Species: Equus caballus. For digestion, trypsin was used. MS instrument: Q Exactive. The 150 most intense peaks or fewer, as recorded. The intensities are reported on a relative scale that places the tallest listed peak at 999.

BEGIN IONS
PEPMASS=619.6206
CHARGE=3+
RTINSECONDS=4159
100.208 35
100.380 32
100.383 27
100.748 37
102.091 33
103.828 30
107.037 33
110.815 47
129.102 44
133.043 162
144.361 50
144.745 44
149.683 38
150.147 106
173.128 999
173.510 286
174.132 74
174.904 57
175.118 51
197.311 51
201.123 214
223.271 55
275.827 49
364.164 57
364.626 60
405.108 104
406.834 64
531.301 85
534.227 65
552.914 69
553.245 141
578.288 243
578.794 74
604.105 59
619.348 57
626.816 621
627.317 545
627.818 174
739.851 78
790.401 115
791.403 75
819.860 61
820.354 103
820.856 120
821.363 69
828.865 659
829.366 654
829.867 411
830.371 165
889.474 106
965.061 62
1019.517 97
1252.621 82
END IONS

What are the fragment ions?
133.043 is immonium C(cam) | 173.128 is a(2) | 174.132 is a(2) iso1 | 175.118 is y(1) | 201.123 is b(2) | 364.164 is int. PHE | 405.108 is int. C(cam)ED | 531.301 is y(4) | 534.227 is b(9)^2 | 552.914 is y(13)^3 | 578.288 is y(9)^2 | 578.794 is y(9)^2 iso1 | 626.816 is y(10)^2 | 627.317 is y(10)^2 iso1 | 627.818 is y(10)^2 iso2 | 739.851 is y(12)-H2O^2 | 790.401 is y(6) | 791.403 is y(6) iso1 | 819.860 is y(13)-H2O^2 | 820.354 is y(13)-NH3^2 | 820.856 is y(13)-NH3^2 iso1 | 821.363 is y(13)-NH3^2 iso2 | 828.865 is y(13)^2 | 829.366 is y(13)^2 iso1 | 829.867 is y(13)^2 iso2 | 830.371 is y(13)^2 iso3 | 889.474 is y(7) | 1252.621 is y(10)

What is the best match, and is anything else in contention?
1) SIC(cam)EDPHEVC(cam)VAVWR - 99%